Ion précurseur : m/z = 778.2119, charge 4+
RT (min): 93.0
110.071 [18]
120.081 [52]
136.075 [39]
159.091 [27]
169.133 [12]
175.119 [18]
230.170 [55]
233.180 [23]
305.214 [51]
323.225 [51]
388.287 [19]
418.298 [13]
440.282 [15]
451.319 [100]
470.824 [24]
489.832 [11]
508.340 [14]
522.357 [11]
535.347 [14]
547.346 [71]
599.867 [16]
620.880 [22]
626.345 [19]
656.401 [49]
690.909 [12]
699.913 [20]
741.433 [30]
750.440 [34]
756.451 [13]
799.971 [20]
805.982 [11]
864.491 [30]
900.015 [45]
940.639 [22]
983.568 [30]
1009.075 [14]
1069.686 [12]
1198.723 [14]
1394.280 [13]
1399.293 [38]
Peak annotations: 451.319 = y1, 940.639 = y3, 470.824 = y3++, 1069.686 = y4, 535.347 = y4++, 1198.723 = y5, 599.867 = y5++, 756.451 = y8++, 805.982 = y9++, 1009.075 = y13++, 489.832 = b3++, 547.346 = b4++, 620.880 = b5++, 656.401 = b6++, 699.913 = b7++, 750.440 = b8++, 799.971 = b9++, 864.491 = b10++, 900.015 = b11++, 690.909 = b7-H2O++, 741.433 = b8-H2O++, 120.081 = imm. F, 305.214 = intact tag
Peptide call: [+304.2071]-K[+304.2071]LQDFASTVEALEEGK[+304.2071]K[+304.2071]
Match probability: 98%
Error: +0.3 ppm | Matched intensity: 62% | Backbone bonds with an ion: 13 of 16 | Protein: Myosin-11 (MYH11, P35749) | Organism: Homo sapiens

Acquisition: Species: Homo sapiens. Protease used: trypsin. Fragmentation was carried out by HCD, with Orbitrap Exploris 480 as the instrument.